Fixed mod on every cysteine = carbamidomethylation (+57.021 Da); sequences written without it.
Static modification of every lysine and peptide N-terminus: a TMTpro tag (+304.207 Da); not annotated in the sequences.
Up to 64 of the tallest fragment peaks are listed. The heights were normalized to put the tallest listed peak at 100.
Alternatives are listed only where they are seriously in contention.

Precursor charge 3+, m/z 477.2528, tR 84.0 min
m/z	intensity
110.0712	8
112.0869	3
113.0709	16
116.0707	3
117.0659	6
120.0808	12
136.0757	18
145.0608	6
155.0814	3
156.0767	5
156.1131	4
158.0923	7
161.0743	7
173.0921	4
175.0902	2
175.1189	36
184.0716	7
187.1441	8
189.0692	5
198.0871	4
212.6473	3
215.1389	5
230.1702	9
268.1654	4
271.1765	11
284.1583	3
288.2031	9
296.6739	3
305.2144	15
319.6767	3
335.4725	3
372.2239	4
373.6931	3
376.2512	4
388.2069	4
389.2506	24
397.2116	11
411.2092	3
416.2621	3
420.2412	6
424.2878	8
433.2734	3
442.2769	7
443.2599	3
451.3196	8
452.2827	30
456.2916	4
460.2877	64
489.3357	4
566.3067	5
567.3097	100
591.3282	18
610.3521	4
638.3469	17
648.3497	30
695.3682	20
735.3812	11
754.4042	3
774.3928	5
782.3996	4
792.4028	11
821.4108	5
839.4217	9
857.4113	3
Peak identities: 175.1189 (y1) | 288.2031 (y2) | 389.2506 (y3) | 460.2877 (y4) | 591.3282 (y5) | 648.3497 (y6) | 735.3812 (y7) | 792.4028 (y8) | 452.2827 (b1) | 567.3097 (b2) | 638.3469 (b3) | 695.3682 (b4) | 782.3996 (b5) | 839.4217 (b6) | 158.0923 (y1-NH3) | 271.1765 (y2-NH3) | 372.2239 (y3-NH3) | 442.2769 (y4-H2O) | 443.2599 (y4-NH3) | 774.3928 (y8-H2O) | 821.4108 (b6-H2O) | 424.2878 (a1) | 610.3521 (a3) | 754.4042 (a5) | 117.0659 (internal-GS-CO) | 145.0608 (internal-GS) | 155.0814 (internal-AT-H2O) | 161.0743 (internal-GM-CO) | 173.0921 (internal-AT) | 187.1441 (internal-TI-CO) | 189.0692 (internal-GM) | 215.1389 (internal-TI) | 112.0869 (immonium R-NH3) | 120.0808 (immonium F) | 305.2144 (whole tag)
Suggested sequence: FDAGSGMATIR
Confidence: very strong, 99%
Mods: only the fixed ones
Elemental formula: C55[13C]7H101N15[15N]2O19S
Theoretical neutral mass: 1428.7356 Da
Backbone bonds with an ion: 10 of 10
Source protein: Basement membrane-specific heparan sulfate proteoglycan core protein (HSPG2, P98160)
Protein positions: 3737-3747
Residues whose order the peaks leave open: none

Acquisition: The sample material stems from Homo sapiens. The peptides come from proteins digested with trypsin. Data were collected with HCD fragmentation on Orbitrap Exploris 480.